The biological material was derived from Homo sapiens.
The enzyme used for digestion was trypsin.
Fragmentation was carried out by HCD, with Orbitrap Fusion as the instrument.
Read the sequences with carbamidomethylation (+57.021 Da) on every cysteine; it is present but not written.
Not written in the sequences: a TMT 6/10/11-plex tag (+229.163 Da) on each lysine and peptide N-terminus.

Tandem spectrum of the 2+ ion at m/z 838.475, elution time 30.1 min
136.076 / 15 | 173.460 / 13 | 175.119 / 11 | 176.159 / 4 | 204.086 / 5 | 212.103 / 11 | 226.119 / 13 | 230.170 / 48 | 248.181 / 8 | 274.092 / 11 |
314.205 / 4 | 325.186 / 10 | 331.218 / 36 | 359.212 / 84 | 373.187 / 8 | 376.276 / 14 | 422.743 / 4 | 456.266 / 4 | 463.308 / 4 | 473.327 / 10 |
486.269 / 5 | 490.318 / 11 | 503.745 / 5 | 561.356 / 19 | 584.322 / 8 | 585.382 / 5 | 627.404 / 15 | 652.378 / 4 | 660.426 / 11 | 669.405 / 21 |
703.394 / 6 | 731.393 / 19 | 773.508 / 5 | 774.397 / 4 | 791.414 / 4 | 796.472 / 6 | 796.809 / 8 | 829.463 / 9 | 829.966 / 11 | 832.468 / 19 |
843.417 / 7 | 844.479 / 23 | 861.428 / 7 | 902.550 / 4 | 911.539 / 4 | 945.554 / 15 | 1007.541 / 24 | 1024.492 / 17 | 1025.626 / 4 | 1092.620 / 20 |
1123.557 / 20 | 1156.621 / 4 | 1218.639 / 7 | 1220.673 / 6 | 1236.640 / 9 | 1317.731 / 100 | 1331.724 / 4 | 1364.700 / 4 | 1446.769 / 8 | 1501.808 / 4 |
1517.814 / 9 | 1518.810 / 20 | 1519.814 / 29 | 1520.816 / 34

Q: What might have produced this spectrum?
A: EPQFIYPNIIGR (0.99)

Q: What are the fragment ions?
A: 175.119: y1 | 669.405: y6 | 832.468: y7 | 945.554: y8 | 1092.620: y9 | 1220.673: y10 | 1317.731: y11 | 359.212: b1 | 456.266: b2 | 584.322: b3 | 731.393: b4 | 844.479: b5 | 1007.541: b6 | 1218.639: b8 | 1331.724: b9 | 652.378: y6-NH3 | 331.218: a1 | 703.394: a4 | 829.463: parent-H2O++ | 829.966: parent-NH3++ | 212.103: internal-PN | 226.119: internal-PQ | 325.186: internal-PNI | 373.187: internal-PQF | 486.269: internal-PQFI | 136.076: immonium Y | 230.170: cleaved tag